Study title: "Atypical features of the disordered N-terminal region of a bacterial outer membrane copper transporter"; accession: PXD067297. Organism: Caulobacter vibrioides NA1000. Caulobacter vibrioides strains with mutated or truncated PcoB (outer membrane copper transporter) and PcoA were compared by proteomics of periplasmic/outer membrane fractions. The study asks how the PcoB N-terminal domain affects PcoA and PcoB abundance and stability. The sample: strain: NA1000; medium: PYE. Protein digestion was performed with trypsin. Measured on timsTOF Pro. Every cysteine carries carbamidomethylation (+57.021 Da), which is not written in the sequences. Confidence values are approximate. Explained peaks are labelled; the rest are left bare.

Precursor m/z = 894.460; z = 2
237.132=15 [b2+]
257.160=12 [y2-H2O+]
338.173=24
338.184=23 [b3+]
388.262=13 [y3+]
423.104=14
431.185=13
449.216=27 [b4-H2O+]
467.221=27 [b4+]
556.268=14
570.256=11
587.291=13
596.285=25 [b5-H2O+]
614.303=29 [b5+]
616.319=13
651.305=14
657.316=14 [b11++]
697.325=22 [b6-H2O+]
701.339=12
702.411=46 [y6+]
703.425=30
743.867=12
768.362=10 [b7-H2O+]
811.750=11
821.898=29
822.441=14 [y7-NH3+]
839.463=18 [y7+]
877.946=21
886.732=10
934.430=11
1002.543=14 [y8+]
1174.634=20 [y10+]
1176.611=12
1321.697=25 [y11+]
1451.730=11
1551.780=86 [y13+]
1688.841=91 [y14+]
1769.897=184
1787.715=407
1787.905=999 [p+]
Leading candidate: VHTEFTAYHNISLQK
Chance of being right: 0.50
Competing matches: VHTEFTAYHNLSLQK (confidence 0.50)
Observed mass: 1786.905 Da